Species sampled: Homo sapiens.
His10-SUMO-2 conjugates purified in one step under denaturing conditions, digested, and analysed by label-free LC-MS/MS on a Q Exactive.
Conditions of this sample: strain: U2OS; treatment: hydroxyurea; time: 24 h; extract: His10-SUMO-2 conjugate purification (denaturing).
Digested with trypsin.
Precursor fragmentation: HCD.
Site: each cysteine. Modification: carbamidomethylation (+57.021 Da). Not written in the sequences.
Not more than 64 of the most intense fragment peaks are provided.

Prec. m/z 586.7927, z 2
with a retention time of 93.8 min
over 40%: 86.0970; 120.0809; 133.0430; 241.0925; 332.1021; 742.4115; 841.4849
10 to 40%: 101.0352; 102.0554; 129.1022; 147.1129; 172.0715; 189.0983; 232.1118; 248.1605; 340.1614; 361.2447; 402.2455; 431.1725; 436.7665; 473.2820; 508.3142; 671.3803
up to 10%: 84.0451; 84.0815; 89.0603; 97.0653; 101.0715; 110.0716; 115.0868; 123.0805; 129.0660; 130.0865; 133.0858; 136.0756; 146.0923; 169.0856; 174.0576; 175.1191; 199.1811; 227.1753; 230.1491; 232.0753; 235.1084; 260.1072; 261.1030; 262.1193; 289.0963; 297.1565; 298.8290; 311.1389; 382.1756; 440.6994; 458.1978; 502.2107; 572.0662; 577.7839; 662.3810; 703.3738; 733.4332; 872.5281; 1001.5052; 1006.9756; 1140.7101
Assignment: (carb)-GACVAYFLTK - firm
Calculated mass: 1171.5696 Da
Precursor mass error: +1.1 ppm
Explained intensity: 65%
Cleavages seen: 9 of 9
Organism: Homo sapiens
Precursor neutral mass: 1171.571 Da
Fragment matches: {"imm(K-NH3)": 84.0815, "imm(L/I)": 86.0970, "b1": 101.0352, "imm(F)": 120.0809, "y1-H2O": 129.1022, "y1-NH3": 130.0865, "imm(C(cam))": 133.0430, "imm(Y)": 136.0756, "y1": 147.1129, "b2": 172.0715, "y2-H2O": 230.1491, "int. AC": 232.0753, "int. CV-CO": 232.1118, "int. AY": 235.1084, "y2": 248.1605, "int. CV": 260.1072, "int. YF": 311.1389, "b3": 332.1021, "y3": 361.2447, "int. AYF": 382.1756, "b4": 431.1725, "b5": 502.2107, "y4": 508.3142, "precursor-H2O^2": 577.7839, "y5": 671.3803, "y6": 742.4115, "y7": 841.4849, "y8": 1001.5052}